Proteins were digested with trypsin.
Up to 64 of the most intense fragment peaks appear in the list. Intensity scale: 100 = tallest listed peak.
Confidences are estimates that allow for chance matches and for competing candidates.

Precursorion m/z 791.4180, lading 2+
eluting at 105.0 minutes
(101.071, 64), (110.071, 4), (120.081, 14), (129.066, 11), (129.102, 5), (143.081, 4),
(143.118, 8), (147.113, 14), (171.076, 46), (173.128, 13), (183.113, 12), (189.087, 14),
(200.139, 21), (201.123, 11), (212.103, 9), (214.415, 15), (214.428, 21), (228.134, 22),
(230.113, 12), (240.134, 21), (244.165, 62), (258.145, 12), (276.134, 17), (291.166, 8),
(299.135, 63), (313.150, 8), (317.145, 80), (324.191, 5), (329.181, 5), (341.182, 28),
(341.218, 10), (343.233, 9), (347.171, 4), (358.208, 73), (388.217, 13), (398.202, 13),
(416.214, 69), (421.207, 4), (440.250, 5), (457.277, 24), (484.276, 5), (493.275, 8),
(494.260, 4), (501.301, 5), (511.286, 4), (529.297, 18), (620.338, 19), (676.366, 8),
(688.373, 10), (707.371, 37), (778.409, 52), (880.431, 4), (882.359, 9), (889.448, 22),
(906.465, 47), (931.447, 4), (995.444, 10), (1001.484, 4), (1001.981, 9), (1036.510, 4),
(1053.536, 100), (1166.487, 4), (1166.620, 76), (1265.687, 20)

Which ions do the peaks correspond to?
101.071 immonium Q, 120.081 immonium F, 129.102 y1-H2O+, 147.113 y1+, 171.076 b2-H2O+, 189.087 b2+, 200.139 int(QV-CO), 212.103 int(NP), 228.134 int(QV), 230.113 int(TQ), 244.165 y2+, 276.134 int(FQ), 299.135 b3-H2O+, 317.145 b3+, 329.181 int(TQV), 341.182 y3-NH3+, 341.218 int(QVL), 347.171 int(FQA), 358.208 y3+, 388.217 a4+, 398.202 b4-H2O+, 416.214 b4+, 421.207 int(ASYV), 440.250 y4-NH3+, 457.277 y4+, 501.301 a5+, 511.286 b5-H2O+, 529.297 b5+, 620.338 y5+, 676.366 b6+, 688.373 y12-H2O++, 707.371 y6+, 778.409 y7+, 889.448 y8-NH3+, 906.465 y8+, 1036.510 y9-NH3+, 1053.536 y9+, 1166.620 y10+, 1265.687 y11+

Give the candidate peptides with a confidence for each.
STQVLFQASYVNPK
Conf.: very high, 99%
Alternative assignments: none found

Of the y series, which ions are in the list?
y1, y2, y3, y4, y5, y6, y7, y8, y9, y10 and y11.

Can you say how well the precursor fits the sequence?
We calculate m/z 791.4172, so the error is +1.0 ppm.

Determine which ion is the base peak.
That peak, m/z 1053.536, is y9+: the last 9 residues (FQASYVNPK), charge 1+.

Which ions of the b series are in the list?
b2, b3, b4, b5 and b6.